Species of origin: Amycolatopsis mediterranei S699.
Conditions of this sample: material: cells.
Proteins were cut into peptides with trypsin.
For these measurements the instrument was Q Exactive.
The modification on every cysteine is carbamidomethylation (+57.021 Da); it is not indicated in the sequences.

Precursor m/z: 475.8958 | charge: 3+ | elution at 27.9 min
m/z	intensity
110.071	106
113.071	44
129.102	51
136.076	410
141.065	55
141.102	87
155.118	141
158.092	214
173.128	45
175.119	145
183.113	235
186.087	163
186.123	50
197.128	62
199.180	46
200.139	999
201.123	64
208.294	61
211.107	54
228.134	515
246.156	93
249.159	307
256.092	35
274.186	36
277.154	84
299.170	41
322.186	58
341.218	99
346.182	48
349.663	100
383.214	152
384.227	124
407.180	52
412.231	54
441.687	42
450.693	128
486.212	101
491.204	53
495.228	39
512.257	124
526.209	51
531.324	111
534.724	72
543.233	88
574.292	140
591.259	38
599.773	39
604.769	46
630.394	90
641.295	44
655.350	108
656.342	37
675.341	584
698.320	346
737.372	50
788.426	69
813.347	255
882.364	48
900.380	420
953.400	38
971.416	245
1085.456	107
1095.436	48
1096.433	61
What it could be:
1. NLINASDGEEHAR: 99%
Modified residues: none | Bond coverage: 11 of 12 | Measured neutral mass: 1424.666 Da | Order not shown by the fragments: N1-L2
Identified fragments: a2 at 200.139; b2 at 228.134; y8 at 900.380; y6 at 698.320; y7 at 813.347; y9 at 971.416; y1-NH3 at 158.092; internal NA at 186.087; y3 at 383.214; y1 at 175.119; y8²⁺ at 450.693; y4 at 512.257; y10 at 1085.456; imm H at 110.071; y9²⁺ at 486.212; y6²⁺ at 349.663; b3 at 341.218; y2 at 246.156; y10²⁺ at 543.233; y10-NH3²⁺ at 534.724; b2-NH3 at 211.107; y7²⁺ at 407.180; y8-H2O at 882.364; y5 at 641.295; y8-H2O²⁺ at 441.687; internal INA at 299.170; y4-NH3 at 495.228; y11²⁺ at 599.773; y11-NH3²⁺ at 591.259; y9-H2O at 953.400